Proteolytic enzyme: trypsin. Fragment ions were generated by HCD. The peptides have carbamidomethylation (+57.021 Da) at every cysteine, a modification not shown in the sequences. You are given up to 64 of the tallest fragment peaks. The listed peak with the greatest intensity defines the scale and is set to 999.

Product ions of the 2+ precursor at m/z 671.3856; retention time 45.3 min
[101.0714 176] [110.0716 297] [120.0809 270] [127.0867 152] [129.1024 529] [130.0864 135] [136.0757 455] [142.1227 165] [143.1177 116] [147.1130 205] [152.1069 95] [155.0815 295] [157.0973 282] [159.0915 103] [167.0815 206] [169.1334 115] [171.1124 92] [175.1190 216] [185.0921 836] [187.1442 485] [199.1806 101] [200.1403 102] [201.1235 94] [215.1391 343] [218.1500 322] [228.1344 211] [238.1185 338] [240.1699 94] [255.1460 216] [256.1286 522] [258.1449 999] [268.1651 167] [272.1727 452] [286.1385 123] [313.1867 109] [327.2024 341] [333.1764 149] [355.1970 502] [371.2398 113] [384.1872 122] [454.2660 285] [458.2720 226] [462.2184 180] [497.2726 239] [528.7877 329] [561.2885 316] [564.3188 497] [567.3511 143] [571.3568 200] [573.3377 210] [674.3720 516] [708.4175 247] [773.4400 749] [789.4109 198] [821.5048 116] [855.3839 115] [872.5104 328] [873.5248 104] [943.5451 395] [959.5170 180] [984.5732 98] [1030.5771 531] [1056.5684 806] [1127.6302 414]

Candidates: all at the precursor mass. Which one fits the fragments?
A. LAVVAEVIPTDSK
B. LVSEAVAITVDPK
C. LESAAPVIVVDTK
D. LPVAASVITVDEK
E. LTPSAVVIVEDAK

E, peptide LTPSAVVIVEDAK. Ion types: b and y; matched: 2 for A, 1 for B, 1 for C, 1 for D and 13 for E.

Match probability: 0.99
Ions assigned: 129.1024 y1-H2O | 130.0864 y1-NH3 | 147.1130 y1 | 187.1442 a2 | 200.1403 y2-H2O | 201.1235 y2-NH3 | 215.1391 b2 | 218.1500 y2 | 238.1185 internal PSA-H2O | 256.1286 internal PSA | 258.1449 internal SAV | 286.1385 internal TPS | 333.1764 y3 | 355.1970 internal PSAV | 454.2660 internal PSAVV | 462.2184 y4 | 561.2885 y5 | 564.3188 y11(2+) | 567.3511 internal PSAVVI | 674.3720 y6 | 773.4400 y7 | 872.5104 y8 | 943.5451 y9 | 1030.5771 y10 | 1127.6302 y11